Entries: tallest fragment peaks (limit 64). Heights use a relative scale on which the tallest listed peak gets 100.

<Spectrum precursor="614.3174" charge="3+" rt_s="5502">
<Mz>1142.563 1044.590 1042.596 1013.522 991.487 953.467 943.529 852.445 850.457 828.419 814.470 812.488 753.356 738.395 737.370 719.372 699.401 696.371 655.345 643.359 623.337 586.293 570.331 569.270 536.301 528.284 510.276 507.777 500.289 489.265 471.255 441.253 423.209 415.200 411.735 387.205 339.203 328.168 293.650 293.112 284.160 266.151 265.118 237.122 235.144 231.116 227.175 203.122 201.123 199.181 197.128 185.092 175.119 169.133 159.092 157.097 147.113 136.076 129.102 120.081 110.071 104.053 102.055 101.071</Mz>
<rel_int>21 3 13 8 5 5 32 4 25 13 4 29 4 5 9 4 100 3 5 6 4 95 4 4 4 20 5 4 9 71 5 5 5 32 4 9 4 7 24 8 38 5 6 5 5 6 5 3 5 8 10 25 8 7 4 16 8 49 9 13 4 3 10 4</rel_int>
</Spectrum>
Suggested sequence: VWHLSNIYEIPGQER 99%
Formula: C84H125N23O24
Monoisotopic mass: 1839.9268 Da
Cleavages seen: 9 of 14
Precursor neutral mass: 1839.930 Da
Assigned peaks: imm Q (101.071), imm E (102.055), imm H (110.071), imm Y (136.076), imm W (159.092), y(1) (175.119), y(5)++ (293.650), y(3)-NH3 (415.200), b(3) (423.209), b(4) (536.301), y(5)-NH3 (569.270), y(5) (586.293), b(5) (623.337), b(12)-H2O++ (696.371), b(6)-H2O (719.372), b(6) (737.370), y(7) (828.419), b(7) (850.457), y(8) (991.487), b(8) (1013.522), b(9) (1142.563)

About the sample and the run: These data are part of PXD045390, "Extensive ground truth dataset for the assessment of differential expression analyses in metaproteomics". The digest was prepared with trypsin. Which instrument and fragmentation? Orbitrap Exploris 480 and HCD.